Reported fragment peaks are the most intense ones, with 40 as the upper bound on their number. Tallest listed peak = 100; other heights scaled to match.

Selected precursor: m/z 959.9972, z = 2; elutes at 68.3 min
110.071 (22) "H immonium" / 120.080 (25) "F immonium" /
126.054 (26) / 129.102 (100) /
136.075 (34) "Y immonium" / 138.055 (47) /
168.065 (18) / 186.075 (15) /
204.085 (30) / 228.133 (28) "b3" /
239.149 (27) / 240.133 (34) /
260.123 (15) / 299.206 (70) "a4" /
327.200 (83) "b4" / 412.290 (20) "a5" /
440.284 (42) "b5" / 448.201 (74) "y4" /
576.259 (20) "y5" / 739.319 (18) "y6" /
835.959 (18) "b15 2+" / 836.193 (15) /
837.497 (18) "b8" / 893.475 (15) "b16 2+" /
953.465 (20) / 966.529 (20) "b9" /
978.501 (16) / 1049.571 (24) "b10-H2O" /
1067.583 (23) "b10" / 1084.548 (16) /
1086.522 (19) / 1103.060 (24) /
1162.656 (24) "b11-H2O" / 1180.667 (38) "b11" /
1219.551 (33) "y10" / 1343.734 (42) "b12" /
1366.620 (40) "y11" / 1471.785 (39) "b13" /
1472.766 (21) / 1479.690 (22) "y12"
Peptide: IGGVILFHETLYQKADD (confidence 99%)
Modified residues: none; Formula: C88H135N21O27; Theoretical neutral mass: 1917.9836 Da; Precursor mass error: -2.0 ppm; Matched intensity: 64%; Protein: Fructose-bisphosphate aldolase A (ALDOA, P04075); Residues: 74-90; Protein's organism: Homo sapiens

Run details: Species of origin: Homo sapiens. Recorded for this sample: material: tumor tissue; clinical group: clear cell renal cell carcinoma; extract: HLA class II peptides (Tü39 and L243 immunoprecipitation). Protease digestion: not performed. These are HCD spectra acquired on LTQ Orbitrap.